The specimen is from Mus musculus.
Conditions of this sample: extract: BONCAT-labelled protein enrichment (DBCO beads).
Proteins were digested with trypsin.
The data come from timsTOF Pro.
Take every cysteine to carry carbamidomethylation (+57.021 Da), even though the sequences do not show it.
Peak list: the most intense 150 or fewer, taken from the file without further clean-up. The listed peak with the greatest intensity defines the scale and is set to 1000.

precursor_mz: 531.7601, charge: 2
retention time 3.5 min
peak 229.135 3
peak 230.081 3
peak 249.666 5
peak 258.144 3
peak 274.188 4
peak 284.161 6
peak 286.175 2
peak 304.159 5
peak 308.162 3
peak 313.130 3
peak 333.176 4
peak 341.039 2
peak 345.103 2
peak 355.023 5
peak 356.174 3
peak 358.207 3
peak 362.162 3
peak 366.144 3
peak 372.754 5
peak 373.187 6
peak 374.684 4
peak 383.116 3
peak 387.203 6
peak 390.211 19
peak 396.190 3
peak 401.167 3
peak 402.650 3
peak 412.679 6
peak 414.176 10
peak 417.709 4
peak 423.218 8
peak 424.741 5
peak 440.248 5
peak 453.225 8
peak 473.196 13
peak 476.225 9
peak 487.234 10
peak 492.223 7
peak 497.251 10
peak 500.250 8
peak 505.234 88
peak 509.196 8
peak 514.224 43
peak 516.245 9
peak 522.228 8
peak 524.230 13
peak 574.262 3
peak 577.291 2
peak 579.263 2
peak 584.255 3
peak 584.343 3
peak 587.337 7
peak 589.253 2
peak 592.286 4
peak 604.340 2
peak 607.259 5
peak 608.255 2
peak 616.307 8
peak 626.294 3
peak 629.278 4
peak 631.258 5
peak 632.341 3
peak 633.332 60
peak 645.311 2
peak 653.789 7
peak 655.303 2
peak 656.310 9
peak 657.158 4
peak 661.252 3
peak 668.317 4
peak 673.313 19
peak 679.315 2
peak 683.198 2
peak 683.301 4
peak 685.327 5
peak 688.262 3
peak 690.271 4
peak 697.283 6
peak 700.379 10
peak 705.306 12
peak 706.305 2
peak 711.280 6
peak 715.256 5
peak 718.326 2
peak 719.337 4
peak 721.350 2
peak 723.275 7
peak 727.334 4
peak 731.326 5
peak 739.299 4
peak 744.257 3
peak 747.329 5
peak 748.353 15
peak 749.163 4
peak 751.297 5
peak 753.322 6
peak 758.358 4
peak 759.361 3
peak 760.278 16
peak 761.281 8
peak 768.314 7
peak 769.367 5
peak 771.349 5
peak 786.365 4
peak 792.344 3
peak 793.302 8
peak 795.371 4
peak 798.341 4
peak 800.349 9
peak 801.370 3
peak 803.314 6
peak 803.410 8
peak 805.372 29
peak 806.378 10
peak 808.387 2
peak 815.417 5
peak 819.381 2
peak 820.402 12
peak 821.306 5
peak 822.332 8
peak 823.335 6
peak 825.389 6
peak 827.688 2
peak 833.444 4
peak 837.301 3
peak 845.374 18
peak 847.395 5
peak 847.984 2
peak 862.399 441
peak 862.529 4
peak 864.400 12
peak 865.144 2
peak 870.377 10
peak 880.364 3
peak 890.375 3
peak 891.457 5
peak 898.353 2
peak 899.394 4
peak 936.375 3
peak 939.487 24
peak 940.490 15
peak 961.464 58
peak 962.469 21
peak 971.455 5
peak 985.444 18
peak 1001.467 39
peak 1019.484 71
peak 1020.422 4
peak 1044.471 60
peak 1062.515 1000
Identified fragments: y2 (304.159), y4 (505.234), y5 (633.332), y6 (748.353), y6++ (374.684), y7 (862.399), b6 (645.311), y4-H2O (487.234), y5-NH3 (616.307), y5-H2O++ (308.162), y6-NH3 (731.326), y7-NH3 (845.374), precursor (1062.515)
Assignment: VTNDKSNER
Confidence in the match: confident, 99%
PTMs: none
Formula: C41H71N15O18
Theoretical neutral mass: 1061.5102 Da
Precursor mass error: -4.2 ppm
Intensity explained: 61%
Bonds covered: 6 of 8
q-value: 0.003